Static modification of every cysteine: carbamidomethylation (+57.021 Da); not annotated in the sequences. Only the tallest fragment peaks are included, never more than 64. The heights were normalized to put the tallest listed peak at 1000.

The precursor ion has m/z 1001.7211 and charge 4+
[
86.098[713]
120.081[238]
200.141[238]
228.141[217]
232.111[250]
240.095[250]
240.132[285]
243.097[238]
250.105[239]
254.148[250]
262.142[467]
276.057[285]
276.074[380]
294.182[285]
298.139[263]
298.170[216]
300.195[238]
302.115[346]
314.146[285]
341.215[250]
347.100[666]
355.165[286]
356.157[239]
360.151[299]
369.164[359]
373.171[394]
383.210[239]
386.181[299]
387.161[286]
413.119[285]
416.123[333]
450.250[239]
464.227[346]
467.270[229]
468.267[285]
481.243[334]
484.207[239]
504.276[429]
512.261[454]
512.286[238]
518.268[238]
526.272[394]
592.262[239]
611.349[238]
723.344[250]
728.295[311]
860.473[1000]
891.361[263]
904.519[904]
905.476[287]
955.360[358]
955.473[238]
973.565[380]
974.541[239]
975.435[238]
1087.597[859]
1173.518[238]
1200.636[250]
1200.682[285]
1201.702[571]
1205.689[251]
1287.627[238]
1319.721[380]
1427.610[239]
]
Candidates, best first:
1. CDASPVTNNTIQFHCDPSFWAQNIINLGSLVIEDK - weak
Measured neutral mass: 4002.855 Da
Fragment assignments:
[
86.098[713] "immonium L/I"
120.081[238] "immonium F"
200.141[238] "unknown"
228.141[217] "unknown"
232.111[250] "unknown"
240.095[250] "unknown"
240.132[285] "unknown"
243.097[238] "unknown"
250.105[239] "unknown"
254.148[250] "unknown"
262.142[467] "y2"
276.057[285] "unknown"
276.074[380] "unknown"
294.182[285] "unknown"
298.139[263] "unknown"
298.170[216] "unknown"
300.195[238] "unknown"
302.115[346] "unknown"
314.146[285] "internal AQN"
341.215[250] "internal NII"
347.100[666] "b3"
355.165[286] "unknown"
356.157[239] "unknown"
360.151[299] "unknown"
369.164[359] "unknown"
373.171[394] "y3-H2O"
383.210[239] "unknown"
386.181[299] "internal WAQ"
387.161[286] "unknown"
413.119[285] "unknown"
416.123[333] "b4-H2O"
450.250[239] "unknown"
464.227[346] "unknown"
467.270[229] "unknown"
468.267[285] "unknown"
481.243[334] "unknown"
484.207[239] "unknown"
504.276[429] "y4"
512.261[454] "unknown"
512.286[238] "unknown"
518.268[238] "unknown"
526.272[394] "unknown"
592.262[239] "unknown"
611.349[238] "unknown"
723.344[250] "unknown"
728.295[311] "unknown"
860.473[1000] "y8"
891.361[263] "unknown"
904.519[904] "unknown"
905.476[287] "unknown"
955.360[358] "unknown"
955.473[238] "unknown"
973.565[380] "y9"
974.541[239] "unknown"
975.435[238] "unknown"
1087.597[859] "y10"
1173.518[238] "b11"
1200.636[250] "unknown"
1200.682[285] "y11"
1201.702[571] "unknown"
1205.689[251] "unknown"
1287.627[238] "unknown"
1319.721[380] "unknown"
1427.610[239] "unknown"
]

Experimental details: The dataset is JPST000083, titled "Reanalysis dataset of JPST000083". The sample is from Homo sapiens. Sample conditions: strain: 414C2 induced pluripotent stem cell line; material: cells. Proteins were subjected to digestion with trypsin. The mass spectrometer used for acquisition was TripleTOF 5600.